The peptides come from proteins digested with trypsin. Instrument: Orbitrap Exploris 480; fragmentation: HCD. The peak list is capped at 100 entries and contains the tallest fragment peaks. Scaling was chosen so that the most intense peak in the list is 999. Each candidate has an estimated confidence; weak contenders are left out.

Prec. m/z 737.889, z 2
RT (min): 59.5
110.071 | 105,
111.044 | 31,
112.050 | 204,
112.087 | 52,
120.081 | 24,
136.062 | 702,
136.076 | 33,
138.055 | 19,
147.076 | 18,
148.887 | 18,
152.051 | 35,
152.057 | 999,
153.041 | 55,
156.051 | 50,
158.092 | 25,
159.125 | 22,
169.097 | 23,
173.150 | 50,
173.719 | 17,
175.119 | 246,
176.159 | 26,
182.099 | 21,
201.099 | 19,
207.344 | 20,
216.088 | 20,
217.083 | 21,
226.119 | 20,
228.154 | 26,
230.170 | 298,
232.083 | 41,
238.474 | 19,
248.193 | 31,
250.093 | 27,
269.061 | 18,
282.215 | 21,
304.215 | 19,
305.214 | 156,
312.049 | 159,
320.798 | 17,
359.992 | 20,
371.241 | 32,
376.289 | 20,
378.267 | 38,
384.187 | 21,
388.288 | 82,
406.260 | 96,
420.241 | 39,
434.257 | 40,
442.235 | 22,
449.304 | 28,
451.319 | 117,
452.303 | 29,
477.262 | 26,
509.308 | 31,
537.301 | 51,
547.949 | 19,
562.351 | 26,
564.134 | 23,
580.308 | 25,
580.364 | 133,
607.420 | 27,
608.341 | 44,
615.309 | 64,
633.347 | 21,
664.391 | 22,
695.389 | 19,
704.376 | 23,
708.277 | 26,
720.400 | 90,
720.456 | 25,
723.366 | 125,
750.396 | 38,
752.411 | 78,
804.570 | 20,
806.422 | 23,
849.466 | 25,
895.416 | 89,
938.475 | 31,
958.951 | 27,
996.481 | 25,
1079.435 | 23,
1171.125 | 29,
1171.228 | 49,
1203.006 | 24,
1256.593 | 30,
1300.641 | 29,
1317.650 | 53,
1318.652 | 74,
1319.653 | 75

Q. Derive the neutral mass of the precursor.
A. With 1.00728 as the proton mass, (m/z − 1.00728) × 2 = 1473.763 Da.

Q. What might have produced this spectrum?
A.
  (tmtpro)-TMADGN(deam)EK(tmtpro) - 99%

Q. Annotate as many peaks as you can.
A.
  305.214 intact tag
  580.364 y2+
  723.366 b4+
  451.319 y1+
  406.260 b1+
  895.416 b6+
  752.411 y4+
  537.301 b2+
  608.341 b3+
  378.267 a1+
  938.475 y6+
  509.308 a2+
  562.351 y2-H2O+
  695.389 y3+

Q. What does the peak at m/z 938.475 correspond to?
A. The identity of the m/z 938.475 peak is y6+: the last 6 residues (ADGNEK), charge 1+.

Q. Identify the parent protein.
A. 14-3-3 protein eta (YWHAH, Q04917), residues 70 to 77.